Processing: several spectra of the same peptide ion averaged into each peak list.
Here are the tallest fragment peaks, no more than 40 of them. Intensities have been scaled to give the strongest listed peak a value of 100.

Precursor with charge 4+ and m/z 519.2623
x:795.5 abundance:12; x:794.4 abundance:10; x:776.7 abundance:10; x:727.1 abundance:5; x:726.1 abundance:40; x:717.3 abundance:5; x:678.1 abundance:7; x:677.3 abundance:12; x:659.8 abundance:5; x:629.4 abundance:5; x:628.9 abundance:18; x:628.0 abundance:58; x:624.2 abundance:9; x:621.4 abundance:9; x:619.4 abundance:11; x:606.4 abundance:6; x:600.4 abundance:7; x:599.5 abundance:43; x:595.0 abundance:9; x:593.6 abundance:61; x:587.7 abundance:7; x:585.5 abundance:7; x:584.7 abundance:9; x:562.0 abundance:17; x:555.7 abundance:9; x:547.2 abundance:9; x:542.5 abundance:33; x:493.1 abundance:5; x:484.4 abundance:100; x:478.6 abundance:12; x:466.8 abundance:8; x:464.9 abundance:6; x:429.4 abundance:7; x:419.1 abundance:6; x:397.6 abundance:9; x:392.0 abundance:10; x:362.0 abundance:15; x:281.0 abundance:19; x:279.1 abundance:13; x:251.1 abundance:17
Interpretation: DYLMTPVGNPEGADKPNKK
ID confidence: almost certain, 99%
Other possibilities: -
Cleavages seen: 8 of 18 | Organism: Schizosaccharomyces pombe | Residues the ladder does not order: D1-Y2, G8-N9, P10-E11, G12-K19
Fragment matches: [(429.4, "y8 2+"), (542.5, "y10 2+"), (362.0, "y10 3+"), (628.0, "y12 2+"), (419.1, "y12 3+"), (677.3, "y13 2+"), (726.1, "y14 2+"), (484.4, "y14 3+"), (776.7, "y15 2+"), (279.1, "b2"), (392.0, "b3"), (624.2, "b5"), (251.1, "a2"), (599.5, "y11 2+ or y17 3+")]

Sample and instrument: The sample comes from Schizosaccharomyces pombe. These are CID spectra. Fragment m/z values are accurate only to about 0.5.